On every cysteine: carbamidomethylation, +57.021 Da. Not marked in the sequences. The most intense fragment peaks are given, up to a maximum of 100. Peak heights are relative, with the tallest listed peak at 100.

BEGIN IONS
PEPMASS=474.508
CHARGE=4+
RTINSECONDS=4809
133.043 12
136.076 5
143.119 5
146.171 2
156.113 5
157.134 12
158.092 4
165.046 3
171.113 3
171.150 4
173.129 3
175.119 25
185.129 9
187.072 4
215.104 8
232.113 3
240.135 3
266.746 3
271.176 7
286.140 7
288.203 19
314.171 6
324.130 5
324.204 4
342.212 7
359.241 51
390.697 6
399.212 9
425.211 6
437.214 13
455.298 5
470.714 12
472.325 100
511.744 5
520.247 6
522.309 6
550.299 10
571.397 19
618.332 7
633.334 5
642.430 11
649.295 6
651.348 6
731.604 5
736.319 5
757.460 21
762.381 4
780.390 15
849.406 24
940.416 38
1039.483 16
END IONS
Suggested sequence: LADHITECVVDAVLAIR (99%)
Modified residues: only the fixed ones | Calculated monoisotopic mass: 1893.9982 Da | Explained intensity: 81% | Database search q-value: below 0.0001 | Observed mass: 1894.003 Da | Residues the ladder does not order: L1-A2, D3-H4
Explained peaks:
| m/z | ion |
|---|---|
| 472.325 | y4 |
| 359.241 | y3 |
| 940.416 | b8 |
| 175.119 | y1 |
| 757.460 | y7 |
| 288.203 | y2 |
| 571.397 | y5 |
| 1039.483 | b9 |
| 780.390 | b7 |
| 437.214 | b4 |
| 157.134 | a2 |
| 470.714 | b8++ |
| 133.043 | imm. C(cam) |
| 642.430 | y6 |
| 550.299 | b5 |
| 185.129 | b2 |
| 215.104 | int VD |
| 342.212 | y3-NH3 |
| 271.176 | y2-NH3 |
| 286.140 | int VDA |
| 390.697 | b7++ |
| 651.348 | b6 |
| 520.247 | b9++ |
| 314.171 | int VVD |
| 633.334 | b6-H2O |
| 324.130 | int ADH |
| 143.119 | int AV-CO |
| 455.298 | y4-NH3 |
| 762.381 | b7-H2O |
| 158.092 | y1-NH3 |
| 187.072 | int AD |
| 171.113 | int AV |

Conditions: The proteins had been digested by trypsin. Precursor fragmentation: HCD.